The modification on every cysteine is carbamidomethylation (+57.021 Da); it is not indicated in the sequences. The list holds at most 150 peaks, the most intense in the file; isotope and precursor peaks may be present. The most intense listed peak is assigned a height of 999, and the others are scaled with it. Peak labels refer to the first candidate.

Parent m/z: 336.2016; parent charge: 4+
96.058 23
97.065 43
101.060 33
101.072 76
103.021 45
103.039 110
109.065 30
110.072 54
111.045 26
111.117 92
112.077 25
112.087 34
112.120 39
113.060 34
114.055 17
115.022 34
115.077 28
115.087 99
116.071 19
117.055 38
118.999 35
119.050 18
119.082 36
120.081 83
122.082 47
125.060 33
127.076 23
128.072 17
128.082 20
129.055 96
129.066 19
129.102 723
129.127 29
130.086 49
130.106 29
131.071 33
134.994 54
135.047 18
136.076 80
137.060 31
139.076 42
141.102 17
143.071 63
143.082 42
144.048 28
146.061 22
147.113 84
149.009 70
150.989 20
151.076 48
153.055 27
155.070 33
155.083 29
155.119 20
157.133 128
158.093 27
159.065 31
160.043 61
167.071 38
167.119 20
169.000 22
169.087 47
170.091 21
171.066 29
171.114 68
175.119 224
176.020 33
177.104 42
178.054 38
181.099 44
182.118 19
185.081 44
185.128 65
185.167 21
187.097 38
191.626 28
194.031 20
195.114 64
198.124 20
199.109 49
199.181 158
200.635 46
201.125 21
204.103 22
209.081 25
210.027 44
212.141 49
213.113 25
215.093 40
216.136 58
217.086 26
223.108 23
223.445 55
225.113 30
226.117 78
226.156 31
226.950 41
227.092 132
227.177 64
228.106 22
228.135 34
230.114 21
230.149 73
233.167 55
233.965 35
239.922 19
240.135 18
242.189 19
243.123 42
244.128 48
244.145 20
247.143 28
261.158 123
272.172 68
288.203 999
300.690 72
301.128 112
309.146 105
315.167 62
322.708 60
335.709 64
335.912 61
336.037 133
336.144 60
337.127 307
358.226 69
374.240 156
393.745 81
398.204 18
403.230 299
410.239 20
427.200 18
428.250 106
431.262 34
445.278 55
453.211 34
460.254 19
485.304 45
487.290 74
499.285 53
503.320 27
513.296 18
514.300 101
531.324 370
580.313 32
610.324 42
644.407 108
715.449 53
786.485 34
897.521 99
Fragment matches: {"175.12": "y(1) +R", "288.20": "y(2) +L", "403.23": "y(3) +D", "531.32": "y(4) +K", "644.41": "y(5) +I", "322.71": "y(5)++", "715.45": "y(6) +A", "358.23": "y(6)++", "786.49": "y(7) +A", "393.75": "y(7)++", "230.15": "b(2) +TK", "428.25": "b(4) +PT", "158.09": "y(1)-NH3", "514.30": "y(4)-NH3", "897.52": "y(8)-NH3", "212.14": "b(2)-H2O", "410.24": "b(4)-H2O", "610.32": "b(6)-NH3", "398.20": "internal PTQA", "101.07": "Imm-Q", "112.09": "Imm-R-NH3"}
Peptide call: TKPTQAAIKDLR [firm, 99%]
Elemental formula: C58H104N18O18 | Calculated mass: 1340.7776 Da | Cleavages seen: 9 of 11 | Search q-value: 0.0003 | From protein: CTP synthase 2 (URA8, P38627) | Taxon: Saccharomyces cerevisiae | Precursor neutral mass: 1340.777 Da | Order not fixed by the main ion series: T1-K2, P3-T4

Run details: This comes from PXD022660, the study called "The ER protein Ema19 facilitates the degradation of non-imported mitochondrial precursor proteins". The study covers Chlamydomonas reinhardtii and Saccharomyces cerevisiae. Yeast grown in full glucose medium, glass-bead lysis, GFP-Trap pull-down, on-bead trypsin digest, C18 stage tips; 30 cm C18 column, 90 min gradient, Q Exactive HF, data-dependent top15 HCD. Recorded for this sample: material: cell lysate; medium: full medium with 2% glucose; extract: GFP-Trap co-immunoprecipitation, on-bead tryptic digest. Digestion protease: trypsin. Acquisition was done on Q Exactive HF. Charge deconvolution was applied to those fragments whose charge was readable.